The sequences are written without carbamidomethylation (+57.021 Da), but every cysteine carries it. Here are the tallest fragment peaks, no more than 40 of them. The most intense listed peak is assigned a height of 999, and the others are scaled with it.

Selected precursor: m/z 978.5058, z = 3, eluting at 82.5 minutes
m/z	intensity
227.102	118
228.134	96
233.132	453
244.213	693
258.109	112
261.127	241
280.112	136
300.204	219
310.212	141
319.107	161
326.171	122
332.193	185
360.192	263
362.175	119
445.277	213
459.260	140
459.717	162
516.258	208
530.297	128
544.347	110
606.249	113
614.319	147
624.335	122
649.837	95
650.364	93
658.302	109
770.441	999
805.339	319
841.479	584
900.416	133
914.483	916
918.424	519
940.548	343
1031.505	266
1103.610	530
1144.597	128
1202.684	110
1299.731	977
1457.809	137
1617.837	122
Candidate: M[+15.9949]ITEDAQILLTACGTPVYVAPEVLNAK (prob. 99%)
Modified residues: oxidation on M1
Theoretical neutral mass: 2932.4926 Da
Mass error: +1.0 ppm
Matched intensity: 73%
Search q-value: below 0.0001
Order not shown by the fragments: M1-I2, E4-D5, A6-Q7, T11-A12, G14-T15, P21-E22, N25-K27
Fragment ions:
227.102	118	int. PE
228.134	96	int. LN
233.132	453	a2
244.213	693	?
258.109	112	?
261.127	241	b2
280.112	136	?
300.204	219	?
310.212	141	?
319.107	161	int. CGT
326.171	122	int. PEV
332.193	185	y3
360.192	263	int. PVY
362.175	119	b3
445.277	213	y4
459.260	140	int. PVYV
459.717	162	?
516.258	208	?
530.297	128	int. PVYVA
544.347	110	y5
606.249	113	b5
614.319	147	?
624.335	122	int. PEVLNA
649.837	95	?
650.364	93	y12^2
658.302	109	?
770.441	999	y7
805.339	319	b7
841.479	584	y8
900.416	133	b8-18
914.483	916	?
918.424	519	b8
940.548	343	y9
1031.505	266	b9
1103.610	530	y10
1144.597	128	b10
1202.684	110	y11
1299.731	977	y12
1457.809	137	y14
1617.837	122	y15

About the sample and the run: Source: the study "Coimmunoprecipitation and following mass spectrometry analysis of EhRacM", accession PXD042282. The sample is from Entamoeba histolytica HM-1:IMSS. Sample conditions: strain: HM-1:IMSS; material: trophozoites; genotype: empty vector (pEhEx-HA mock); treatment: DSP crosslinking; medium: BIS medium; extract: anti-HA co-immunoprecipitation eluate. Digestion of the proteins employed trypsin. The peptides were measured on Orbitrap Fusion Lumos.